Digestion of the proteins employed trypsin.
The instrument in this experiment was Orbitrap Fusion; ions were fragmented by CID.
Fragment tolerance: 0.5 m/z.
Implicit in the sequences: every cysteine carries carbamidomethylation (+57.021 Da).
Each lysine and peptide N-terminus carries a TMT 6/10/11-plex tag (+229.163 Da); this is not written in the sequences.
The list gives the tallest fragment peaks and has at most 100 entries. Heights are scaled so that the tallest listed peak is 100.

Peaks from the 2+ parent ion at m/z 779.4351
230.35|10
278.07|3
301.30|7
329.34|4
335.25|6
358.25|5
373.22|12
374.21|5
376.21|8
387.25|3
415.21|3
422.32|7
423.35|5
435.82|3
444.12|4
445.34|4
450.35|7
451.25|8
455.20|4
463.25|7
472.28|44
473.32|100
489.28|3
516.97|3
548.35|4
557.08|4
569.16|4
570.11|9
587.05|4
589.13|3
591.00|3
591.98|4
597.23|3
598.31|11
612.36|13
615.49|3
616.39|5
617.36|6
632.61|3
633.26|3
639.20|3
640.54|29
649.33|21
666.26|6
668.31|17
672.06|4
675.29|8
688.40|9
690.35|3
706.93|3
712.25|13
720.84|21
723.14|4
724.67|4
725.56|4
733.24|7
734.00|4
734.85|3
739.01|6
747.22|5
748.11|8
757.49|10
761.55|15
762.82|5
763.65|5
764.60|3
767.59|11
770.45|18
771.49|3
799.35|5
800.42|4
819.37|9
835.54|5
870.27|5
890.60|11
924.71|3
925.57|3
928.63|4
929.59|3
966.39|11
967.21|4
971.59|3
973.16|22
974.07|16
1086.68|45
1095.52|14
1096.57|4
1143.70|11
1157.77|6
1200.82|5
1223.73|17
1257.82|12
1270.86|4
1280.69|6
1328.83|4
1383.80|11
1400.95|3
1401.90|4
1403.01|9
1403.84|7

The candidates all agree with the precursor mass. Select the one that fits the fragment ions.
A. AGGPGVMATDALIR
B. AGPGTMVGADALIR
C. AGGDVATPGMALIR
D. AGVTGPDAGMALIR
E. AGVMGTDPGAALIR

A. Matched b and y ions per candidate: 20 for A, 13 for B, 13 for C, 12 for D and 9 for E.

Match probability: 99%
Peak labels:
1086.68,b10+
472.28,y4+
640.54,a6+
770.45,precursor-H2O++
668.31,b6+
1257.82,y13+
1383.80,b13+
1143.70,y11+
890.60,y8+
688.40,y6+
301.30,b1+
1157.77,b11+
358.25,b2+
1200.82,y12+
1270.86,b12+
387.25,a3+
415.21,b3+